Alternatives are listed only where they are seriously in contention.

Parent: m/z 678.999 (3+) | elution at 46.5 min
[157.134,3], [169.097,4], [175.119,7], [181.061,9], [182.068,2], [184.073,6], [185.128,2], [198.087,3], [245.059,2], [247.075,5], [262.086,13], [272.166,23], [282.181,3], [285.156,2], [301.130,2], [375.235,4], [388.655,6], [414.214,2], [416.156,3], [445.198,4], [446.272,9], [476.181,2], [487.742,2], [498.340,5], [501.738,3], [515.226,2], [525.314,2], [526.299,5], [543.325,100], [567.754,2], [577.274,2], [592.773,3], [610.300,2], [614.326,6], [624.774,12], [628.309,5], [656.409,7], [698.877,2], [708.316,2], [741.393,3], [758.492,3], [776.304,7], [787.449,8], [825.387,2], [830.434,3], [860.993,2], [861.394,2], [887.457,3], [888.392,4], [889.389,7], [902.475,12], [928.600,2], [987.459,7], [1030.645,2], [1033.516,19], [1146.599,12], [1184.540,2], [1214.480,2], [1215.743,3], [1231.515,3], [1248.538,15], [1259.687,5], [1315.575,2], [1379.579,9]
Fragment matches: 175.119 y1 | 375.235 y3 | 446.272 y4 | 543.325 y5 | 272.166 y5++ | 656.409 y6 | 787.449 y7 | 902.475 y8 | 1033.516 y9 | 1146.599 y10 | 1259.687 y11 | 698.877 y12++ | 887.457 y15++ | 262.086 b2 | 476.181 b4 | 776.304 b6 | 388.655 b6++ | 889.389 b7 | 445.198 b7++ | 501.738 b8++ | 1248.538 b10 | 624.774 b10++ | 1379.579 b11 | 525.314 y5-H2O | 526.299 y5-NH3 | 198.087 b2-CH4SO | 245.059 b2-NH3 | 825.387 b7-CH4SO | 1184.540 b10-CH4SO | 1231.515 b10-NH3 | 1315.575 b11-CH4SO | 861.394 a7 | 169.097 int PA | 247.075 int MD | 282.181 int IPA | 301.130 int YH | 414.214 int YHL | 416.156 int DYH | 515.226 int VDYH
Putative IDs:
  NM(ox)VDYHLIMDMIPAISR (0.99)
Elemental formula: C88H143N23O26S3 | Source protein: RNA cytidine acetyltransferase (NAT10, Q9H0A0) | Location: 831-847 | Taxon: Homo sapiens | Precursor neutral mass: 2033.975 Da | Order taken from the database: N1-M2, V3-D4, I15-S16
Looks chimeric with: IAQPGDHVSVTGIFLPILR (3+, m/z 678.39): 185.128 b2 | 498.340 y4 | 758.492 y6 | 928.600 y8 | 1215.743 y11

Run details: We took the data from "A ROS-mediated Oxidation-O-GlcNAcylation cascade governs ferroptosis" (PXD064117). Species sampled: Homo sapiens. Experimental condition: material: gel band of OGT protein; extract: SDS-PAGE in-gel trypsin digest. Digestion enzyme: trypsin. The spectra come from Orbitrap Fusion Lumos, and fragmentation was by HCD.